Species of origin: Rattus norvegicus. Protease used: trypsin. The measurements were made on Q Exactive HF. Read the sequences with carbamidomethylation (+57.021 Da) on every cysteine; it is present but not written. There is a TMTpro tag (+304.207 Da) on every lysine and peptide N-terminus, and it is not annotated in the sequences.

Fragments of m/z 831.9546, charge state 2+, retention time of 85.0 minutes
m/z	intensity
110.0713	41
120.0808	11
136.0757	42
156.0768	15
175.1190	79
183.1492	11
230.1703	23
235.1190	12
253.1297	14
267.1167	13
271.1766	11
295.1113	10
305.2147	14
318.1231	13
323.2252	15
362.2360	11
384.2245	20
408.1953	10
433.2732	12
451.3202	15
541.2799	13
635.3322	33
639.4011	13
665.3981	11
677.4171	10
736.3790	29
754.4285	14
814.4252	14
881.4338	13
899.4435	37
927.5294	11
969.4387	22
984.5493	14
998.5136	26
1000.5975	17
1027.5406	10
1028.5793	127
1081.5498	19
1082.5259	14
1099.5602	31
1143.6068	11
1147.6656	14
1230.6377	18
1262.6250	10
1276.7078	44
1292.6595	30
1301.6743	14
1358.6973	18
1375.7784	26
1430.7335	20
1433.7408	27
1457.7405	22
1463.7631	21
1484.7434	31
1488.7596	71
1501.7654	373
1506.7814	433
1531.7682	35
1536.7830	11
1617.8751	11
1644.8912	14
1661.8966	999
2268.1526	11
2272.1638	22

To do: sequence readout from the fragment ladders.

The uncharged mass of the precursor at m/z 831.9546 (2+) is 1661.895 Da.

The y ladder begins at 19.018 (water plus a proton) and is read from the C-terminus:
y1 175.1190: +156.1012 = R
y 665.3981: +490.2791 = an unresolved gap
y 927.5294: +262.1313 = a gap (could be V + Y, in either order)
y 1028.5793: +101.0499 = T
y 1143.6068: +115.0275 = D
y 1230.6377: +87.0309 = S
y 1301.6743: +71.0366 = A
From the last y ion to the intact peptide (MH+): 361.23 = G with the terminal +304.21

Take a proton (1.007) as the start and read the b series from the N-terminus:
b1 362.2360: +361.2287 = G with the terminal +304.21
b2 433.2732: +71.0372 = A
b4 635.3322: +202.0590 = a gap (could be A + M, or D + S, in either order)
b5 736.3790: +101.0468 = T
b6 899.4435: +163.0645 = Y
b7 998.5136: +99.0701 = V
b8 1099.5602: +101.0466 = T
b9 1262.6250: +163.0648 = Y
What is left from the last b ion to MH+ less water: 382.27 = an unresolved gap

From b 1262.6250, y 175.1190 and the neutral mass: 226.17 = possibly L/I + L/I

That gives GASDTYVTY[gap 226.17]R; these steps do not settle the rest.

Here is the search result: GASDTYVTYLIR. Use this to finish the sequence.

The gap of 226.17 is LI, calculated 226.168.
The whole peptide comes to 1661.895 Da, against 1661.895 measured.

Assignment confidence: 99%
Matched peaks: 136.0757: imm Y, 175.1190: y1, 271.1766: y2-17, 305.2147: tag ion, 362.2360: b1, 433.2732: b2, 635.3322: b4, 665.3981: y5, 736.3790: b5, 881.4338: b6-18, 899.4435: b6, 927.5294: y7, 998.5136: b7, 1028.5793: y8, 1081.5498: b8-18, 1099.5602: b8, 1143.6068: y9, 1230.6377: y10, 1262.6250: b9, 1301.6743: y11